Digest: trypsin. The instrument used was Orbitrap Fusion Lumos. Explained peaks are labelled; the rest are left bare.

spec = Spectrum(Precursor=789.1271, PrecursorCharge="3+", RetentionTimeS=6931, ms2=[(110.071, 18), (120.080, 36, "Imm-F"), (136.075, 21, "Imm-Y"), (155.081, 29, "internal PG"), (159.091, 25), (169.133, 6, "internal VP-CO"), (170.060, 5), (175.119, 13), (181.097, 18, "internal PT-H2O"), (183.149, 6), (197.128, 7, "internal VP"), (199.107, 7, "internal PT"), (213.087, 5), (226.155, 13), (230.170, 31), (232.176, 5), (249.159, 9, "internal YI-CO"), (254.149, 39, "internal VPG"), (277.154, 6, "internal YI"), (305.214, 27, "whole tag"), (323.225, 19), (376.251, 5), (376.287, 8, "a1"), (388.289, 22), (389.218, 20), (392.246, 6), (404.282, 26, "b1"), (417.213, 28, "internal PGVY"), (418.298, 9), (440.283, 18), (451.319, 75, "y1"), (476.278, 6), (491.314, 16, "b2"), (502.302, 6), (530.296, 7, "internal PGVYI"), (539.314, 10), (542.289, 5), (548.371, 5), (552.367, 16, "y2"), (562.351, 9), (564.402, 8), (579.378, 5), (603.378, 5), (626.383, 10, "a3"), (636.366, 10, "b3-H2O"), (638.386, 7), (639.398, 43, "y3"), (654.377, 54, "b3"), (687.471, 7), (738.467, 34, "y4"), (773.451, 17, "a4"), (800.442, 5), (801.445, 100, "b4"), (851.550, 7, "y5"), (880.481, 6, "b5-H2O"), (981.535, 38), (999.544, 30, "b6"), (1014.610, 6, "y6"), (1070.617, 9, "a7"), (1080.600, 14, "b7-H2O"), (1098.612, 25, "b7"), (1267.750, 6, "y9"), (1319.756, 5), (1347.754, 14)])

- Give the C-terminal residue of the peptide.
  K, that is, lysine.

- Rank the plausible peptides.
  - (tmtpro)-VSYFPTVPGVYIVSTK(tmtpro): near certain

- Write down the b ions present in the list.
  b1, b2, b3, b4, b6 and b7.

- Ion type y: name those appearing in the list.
  y1, y2, y3, y4, y5, y6 and y9.

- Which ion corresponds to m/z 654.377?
  m/z 654.377 is assigned as b3, that is, the first 3 residues (VSY), charge 1+.